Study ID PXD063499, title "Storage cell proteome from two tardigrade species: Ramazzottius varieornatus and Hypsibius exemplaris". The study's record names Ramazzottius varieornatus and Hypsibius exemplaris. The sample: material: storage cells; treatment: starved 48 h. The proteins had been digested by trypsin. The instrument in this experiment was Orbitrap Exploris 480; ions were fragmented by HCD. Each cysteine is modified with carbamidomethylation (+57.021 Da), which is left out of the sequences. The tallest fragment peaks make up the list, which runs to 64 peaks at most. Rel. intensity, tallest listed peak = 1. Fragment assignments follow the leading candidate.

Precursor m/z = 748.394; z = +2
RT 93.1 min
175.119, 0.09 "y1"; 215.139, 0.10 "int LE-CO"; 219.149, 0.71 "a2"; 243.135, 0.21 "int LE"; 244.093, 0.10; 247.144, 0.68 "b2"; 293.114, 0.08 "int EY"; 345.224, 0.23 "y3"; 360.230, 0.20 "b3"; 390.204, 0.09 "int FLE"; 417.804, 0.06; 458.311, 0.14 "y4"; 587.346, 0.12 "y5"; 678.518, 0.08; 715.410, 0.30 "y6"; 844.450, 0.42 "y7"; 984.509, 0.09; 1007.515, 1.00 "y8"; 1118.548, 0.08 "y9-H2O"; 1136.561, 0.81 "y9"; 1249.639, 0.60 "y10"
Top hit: VFLEYEQEIGIR
Reliability: 99%
Elemental formula: C69H106N16O21
Theoretical neutral mass: 1494.7718 Da
Intensity explained: 95%
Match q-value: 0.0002
From protein: Sorting nexin (RvY_09665-1, A0A1D1VEM5)
Measured neutral mass: 1494.773 Da
Residues the ladder does not order: V1-F2, G10-I11